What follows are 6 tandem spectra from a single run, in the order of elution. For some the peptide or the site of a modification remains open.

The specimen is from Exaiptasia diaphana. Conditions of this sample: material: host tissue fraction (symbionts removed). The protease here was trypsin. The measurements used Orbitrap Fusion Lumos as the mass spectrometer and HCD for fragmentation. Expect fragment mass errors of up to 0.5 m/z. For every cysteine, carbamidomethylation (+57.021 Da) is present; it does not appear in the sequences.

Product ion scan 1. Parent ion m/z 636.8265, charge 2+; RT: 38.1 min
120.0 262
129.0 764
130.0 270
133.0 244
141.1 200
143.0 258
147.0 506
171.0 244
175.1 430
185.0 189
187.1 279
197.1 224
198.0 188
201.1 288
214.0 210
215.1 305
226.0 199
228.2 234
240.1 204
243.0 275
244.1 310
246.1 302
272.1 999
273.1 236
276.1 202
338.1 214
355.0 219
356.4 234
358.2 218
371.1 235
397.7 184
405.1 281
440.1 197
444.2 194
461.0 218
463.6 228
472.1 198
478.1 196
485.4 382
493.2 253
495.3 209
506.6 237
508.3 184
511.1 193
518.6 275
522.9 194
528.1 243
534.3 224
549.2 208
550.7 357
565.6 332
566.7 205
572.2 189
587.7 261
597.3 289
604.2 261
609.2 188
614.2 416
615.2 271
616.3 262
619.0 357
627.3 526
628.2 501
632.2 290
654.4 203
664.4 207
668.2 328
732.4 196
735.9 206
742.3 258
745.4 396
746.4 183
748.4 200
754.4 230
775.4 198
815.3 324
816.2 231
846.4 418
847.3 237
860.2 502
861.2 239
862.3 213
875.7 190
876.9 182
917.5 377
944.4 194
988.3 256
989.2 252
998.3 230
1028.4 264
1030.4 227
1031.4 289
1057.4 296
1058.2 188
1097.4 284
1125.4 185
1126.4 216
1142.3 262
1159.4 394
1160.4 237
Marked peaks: y1 at 147.0 | y2 at 276.1 | y3 at 405.1 | y5 at 632.2 | y6 at 745.4 | y7 at 860.2 | y8 at 988.3 | y10 at 1159.4 | b2 at 171.0 | b5 at 528.1 | b10 at 1126.4 | y1-H2O at 129.0 | b5-NH3 at 511.1 | a2 at 143.0 | y6 13C at 746.4 | y7 13C at 861.2 | y10 13C at 1160.4
Suggested sequence: IGNQDINIEEK (confident, 99%)
Precursor mass error: +2.1 ppm; Bond coverage: 9 of 10; Order not fixed by the main ion series: N7-I8

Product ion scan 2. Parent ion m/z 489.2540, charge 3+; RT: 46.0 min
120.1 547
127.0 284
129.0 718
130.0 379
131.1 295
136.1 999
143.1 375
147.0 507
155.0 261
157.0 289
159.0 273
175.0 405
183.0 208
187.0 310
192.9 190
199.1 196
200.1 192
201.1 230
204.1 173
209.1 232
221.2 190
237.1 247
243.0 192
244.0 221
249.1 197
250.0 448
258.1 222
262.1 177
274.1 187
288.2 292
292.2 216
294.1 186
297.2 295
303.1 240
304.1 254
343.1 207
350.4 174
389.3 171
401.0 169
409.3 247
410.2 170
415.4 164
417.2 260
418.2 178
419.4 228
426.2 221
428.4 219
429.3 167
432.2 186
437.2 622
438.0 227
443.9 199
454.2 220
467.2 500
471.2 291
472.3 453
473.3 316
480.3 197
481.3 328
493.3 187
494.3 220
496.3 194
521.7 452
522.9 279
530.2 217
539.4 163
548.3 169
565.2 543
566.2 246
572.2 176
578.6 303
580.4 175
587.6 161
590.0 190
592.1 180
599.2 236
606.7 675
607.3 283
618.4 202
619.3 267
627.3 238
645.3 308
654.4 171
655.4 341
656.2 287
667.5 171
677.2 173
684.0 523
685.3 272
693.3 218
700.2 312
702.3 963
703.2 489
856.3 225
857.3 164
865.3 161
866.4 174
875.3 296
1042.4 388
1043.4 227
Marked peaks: y1 at 147.0 | y2 at 303.1 | y4 at 565.2 | y5 at 693.3 | y6 at 856.3 | y7++ at 493.3 | y8 at 1042.4 | y8++ at 521.7 | y9++ at 578.6 | y10++ at 606.7 | y11++ at 655.4 | y11+++ at 437.2 | y12++ at 684.0 | b2 at 157.0 | b6 at 481.3 | a2 or y1-H2O at 129.0 | F immonium at 120.1 | Y immonium at 136.1 | y4 13C at 566.2 | y8 13C at 1043.4
Suggested sequence: VGPGLGEYQFDRK (confident, 99%)
Precursor mass error: +2.8 ppm; Bond coverage: 11 of 12; Order not fixed by the main ion series: F10-D11

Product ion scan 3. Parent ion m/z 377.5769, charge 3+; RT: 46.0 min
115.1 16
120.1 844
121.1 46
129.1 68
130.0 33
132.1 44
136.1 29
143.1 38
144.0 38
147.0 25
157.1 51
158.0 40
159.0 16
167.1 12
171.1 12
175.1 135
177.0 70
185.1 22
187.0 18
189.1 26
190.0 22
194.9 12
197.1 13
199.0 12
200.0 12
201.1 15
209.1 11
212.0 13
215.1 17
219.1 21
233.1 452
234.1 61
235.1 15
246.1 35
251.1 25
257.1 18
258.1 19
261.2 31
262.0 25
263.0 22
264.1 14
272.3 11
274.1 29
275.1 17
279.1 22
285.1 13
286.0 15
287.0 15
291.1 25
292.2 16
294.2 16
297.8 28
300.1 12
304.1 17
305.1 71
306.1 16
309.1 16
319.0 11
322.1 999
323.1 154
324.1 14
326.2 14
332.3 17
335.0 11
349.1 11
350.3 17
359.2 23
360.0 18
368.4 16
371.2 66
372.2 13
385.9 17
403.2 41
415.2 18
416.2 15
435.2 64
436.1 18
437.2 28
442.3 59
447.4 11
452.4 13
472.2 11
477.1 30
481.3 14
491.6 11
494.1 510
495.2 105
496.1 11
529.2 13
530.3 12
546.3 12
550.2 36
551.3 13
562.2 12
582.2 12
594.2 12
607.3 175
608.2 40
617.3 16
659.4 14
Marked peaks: -
Suggested sequence: no reliable match

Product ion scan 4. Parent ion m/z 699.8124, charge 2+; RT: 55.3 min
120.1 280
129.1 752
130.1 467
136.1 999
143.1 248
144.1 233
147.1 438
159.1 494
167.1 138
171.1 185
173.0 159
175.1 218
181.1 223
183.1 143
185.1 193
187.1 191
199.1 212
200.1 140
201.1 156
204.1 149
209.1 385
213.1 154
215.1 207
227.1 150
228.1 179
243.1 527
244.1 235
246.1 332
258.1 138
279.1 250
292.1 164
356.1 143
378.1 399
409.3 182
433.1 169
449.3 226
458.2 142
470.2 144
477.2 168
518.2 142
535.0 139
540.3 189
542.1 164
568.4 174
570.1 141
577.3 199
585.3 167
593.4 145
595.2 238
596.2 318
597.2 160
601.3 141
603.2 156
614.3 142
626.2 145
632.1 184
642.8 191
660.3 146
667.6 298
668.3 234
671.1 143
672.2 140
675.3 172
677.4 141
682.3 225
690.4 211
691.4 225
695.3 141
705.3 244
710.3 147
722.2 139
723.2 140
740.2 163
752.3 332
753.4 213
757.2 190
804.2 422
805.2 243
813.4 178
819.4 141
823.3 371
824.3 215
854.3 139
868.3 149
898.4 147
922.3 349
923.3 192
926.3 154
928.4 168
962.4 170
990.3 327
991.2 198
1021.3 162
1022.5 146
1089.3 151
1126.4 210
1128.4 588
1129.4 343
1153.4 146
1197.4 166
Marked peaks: y1 at 147.1 | y2 at 246.1 | y3 at 409.3 | y4 at 595.2 | y5 at 710.3 | y7 at 928.4 | y9++ at 596.2 | b2 at 209.1 | b3 at 356.1 | b5 at 542.1 | b7 at 804.2 | b8 at 990.3 | b9 at 1153.4 | y1-H2O at 129.1 | y2-H2O at 228.1 | a2 at 181.1 | y4-H2O or b9++ at 577.3 | F immonium at 120.1 | Y immonium at 136.1 | W immonium at 159.1 | b7 13C at 805.2 | b8 13C at 991.2
Suggested sequence: HAM[+15.9949]DAFDWYVK (confident, 99%)
Precursor mass error: +2.0 ppm; Bond coverage: 9 of 10; Order not fixed by the main ion series: H1-A2

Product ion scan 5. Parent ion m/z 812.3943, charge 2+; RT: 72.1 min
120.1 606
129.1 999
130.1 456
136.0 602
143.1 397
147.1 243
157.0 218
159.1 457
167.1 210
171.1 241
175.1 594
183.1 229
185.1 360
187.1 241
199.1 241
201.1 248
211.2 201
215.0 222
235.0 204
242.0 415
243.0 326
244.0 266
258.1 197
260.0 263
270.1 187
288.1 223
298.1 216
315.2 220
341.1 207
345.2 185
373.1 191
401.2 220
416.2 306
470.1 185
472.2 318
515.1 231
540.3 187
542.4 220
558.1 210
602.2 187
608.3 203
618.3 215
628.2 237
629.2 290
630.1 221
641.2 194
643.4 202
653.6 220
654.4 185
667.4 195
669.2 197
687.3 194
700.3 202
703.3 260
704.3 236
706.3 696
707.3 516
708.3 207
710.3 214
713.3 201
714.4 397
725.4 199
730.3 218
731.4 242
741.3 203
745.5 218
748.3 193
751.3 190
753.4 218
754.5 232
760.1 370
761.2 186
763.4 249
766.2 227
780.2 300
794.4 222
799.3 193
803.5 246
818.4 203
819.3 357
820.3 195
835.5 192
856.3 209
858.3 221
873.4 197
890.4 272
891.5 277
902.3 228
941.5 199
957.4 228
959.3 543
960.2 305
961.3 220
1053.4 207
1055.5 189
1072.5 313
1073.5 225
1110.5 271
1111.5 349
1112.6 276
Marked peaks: -
Suggested sequence: unknown

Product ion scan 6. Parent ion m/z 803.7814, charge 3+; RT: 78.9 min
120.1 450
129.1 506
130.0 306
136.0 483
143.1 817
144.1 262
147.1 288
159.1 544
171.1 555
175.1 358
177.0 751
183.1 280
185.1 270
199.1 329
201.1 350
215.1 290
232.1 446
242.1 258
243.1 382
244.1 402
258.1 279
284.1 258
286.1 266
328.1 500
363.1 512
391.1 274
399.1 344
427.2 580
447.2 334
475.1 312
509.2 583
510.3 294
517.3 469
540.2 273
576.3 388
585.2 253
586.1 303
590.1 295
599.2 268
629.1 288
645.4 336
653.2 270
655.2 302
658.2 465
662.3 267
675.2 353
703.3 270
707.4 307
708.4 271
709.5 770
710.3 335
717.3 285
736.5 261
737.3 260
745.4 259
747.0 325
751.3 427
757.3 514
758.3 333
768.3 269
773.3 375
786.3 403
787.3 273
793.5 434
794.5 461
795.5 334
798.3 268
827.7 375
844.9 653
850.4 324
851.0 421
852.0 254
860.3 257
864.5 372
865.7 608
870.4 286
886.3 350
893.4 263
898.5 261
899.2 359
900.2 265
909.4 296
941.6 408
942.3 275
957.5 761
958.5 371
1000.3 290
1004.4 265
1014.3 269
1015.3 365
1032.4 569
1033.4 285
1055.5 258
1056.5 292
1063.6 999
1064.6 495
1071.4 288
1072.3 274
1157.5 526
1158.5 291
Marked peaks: y1 at 147.1 | y5 at 517.3 | y6 at 645.4 | y7 at 773.3 | y8 at 886.3 | y10 at 1056.5 | y11 at 1157.5 | y12++ at 629.1 | y15++ at 736.5 | y17++ at 851.0 | y20++ at 1015.3 | y21++ at 1063.6 | y21+++ at 709.5 | b2 at 171.1 | b3 at 284.1 | y1-H2O at 129.1 | a2 at 143.1 | y9 or y19++ at 957.5 | y11 13C at 1158.5
Suggested sequence: GILPDDVIDGSAVTVALQKPATTK (confident, 99%)
Precursor mass error: +2.5 ppm; Bond coverage: 13 of 23; Order not fixed by the main ion series: G1-I2, D5-V7, I8-D9, G10-A12, V15-A16, P20-T23